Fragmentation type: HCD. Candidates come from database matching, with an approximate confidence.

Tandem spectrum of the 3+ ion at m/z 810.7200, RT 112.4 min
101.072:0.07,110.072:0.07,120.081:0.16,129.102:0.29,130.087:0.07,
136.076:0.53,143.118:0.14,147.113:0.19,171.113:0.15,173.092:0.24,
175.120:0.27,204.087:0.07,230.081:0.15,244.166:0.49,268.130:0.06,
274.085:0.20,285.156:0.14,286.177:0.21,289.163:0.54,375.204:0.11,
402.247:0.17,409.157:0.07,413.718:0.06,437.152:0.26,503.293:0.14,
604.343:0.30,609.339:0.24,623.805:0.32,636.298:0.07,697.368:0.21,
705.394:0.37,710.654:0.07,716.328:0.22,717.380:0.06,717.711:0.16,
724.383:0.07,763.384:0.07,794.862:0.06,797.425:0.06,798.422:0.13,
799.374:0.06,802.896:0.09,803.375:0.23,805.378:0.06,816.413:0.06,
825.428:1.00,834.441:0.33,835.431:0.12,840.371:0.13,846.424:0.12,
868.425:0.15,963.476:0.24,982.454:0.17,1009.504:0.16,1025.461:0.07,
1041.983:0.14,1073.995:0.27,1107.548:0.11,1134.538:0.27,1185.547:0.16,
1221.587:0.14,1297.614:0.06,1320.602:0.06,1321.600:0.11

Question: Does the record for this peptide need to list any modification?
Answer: Affirmative: deamidation on Q15.

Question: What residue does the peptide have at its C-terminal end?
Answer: Arginine (R).

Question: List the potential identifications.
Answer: YRITYQPSTGEGNEQ[+0.9840]TTTIGGR, probability 98%

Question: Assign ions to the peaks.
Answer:
y1 175.120
y3 289.163
y4 402.247
y5 503.293
y6 604.343
y7 705.394
y8 834.441
y9 963.476
y11 1134.538
y13 1320.602
y16(2+) 803.375
b5 697.368
b6 825.428
b8 1009.504
y8-H2O 816.413
y16-NH3(2+) 794.862
internal-IG-CO 143.118
internal-IG 171.113
imm Q 101.072
imm Y 136.076

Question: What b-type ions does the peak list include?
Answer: b5, b6 and b8.

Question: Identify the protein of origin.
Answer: Collagen alpha-1(XII) chain (COL12A1, Q99715), residues 1783 to 1804.